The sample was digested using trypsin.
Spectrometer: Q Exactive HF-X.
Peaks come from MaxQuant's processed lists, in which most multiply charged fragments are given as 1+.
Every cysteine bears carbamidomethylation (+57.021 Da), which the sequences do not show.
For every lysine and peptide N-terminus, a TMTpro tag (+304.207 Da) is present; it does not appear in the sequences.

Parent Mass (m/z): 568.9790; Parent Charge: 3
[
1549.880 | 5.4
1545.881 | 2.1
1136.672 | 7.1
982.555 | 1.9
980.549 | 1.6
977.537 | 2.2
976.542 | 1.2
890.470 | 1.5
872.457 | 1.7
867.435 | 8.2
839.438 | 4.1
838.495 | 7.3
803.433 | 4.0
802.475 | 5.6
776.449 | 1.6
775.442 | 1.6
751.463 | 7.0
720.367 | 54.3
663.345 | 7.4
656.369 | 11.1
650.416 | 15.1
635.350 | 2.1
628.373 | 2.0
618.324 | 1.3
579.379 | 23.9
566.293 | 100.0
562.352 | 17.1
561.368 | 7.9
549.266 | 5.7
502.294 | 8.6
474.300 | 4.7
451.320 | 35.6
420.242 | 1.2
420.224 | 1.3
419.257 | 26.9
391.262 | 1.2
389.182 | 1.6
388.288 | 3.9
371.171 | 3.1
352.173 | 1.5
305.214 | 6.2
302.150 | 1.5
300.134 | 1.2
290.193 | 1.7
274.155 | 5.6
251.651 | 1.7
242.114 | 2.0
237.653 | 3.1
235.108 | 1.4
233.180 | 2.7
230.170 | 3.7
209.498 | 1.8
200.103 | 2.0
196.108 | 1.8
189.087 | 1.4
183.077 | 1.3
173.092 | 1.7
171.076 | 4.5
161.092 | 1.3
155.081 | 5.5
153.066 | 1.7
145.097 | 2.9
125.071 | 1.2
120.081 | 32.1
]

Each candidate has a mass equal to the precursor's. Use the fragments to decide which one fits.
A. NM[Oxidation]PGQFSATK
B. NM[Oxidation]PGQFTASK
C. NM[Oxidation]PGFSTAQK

Answer C: NM[Oxidation]PGFSTAQK.

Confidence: 99%
Peak assignments:
- 451.320: y1
- 579.379: y2
- 290.193: y2(2+)
- 650.416: y3
- 751.463: y4
- 838.495: y5
- 419.257: b1
- 566.293: b2
- 663.345: b3
- 720.367: b4
- 867.435: b5
- 561.368: y2-H2O
- 562.352: y2-NH3
- 502.294: b2-CH4SO
- 549.266: b2-NH3
- 656.369: b4-CH4SO
- 803.433: b5-CH4SO
- 890.470: b6-CH4SO
- 391.262: a1
- 635.350: a3
- 839.438: a5
- 145.097: internal-TA-CO
- 155.081: internal-PG
- 161.092: internal-ST-CO
- 171.076: internal-ST-H2O
- 173.092: internal-TA
- 189.087: internal-ST
- 200.103: internal-AQ
- 235.108: internal-FS
- 302.150: internal-PGF
- 389.182: internal-PGFS
- 120.081: imm(F)
- 305.214: cleaved tag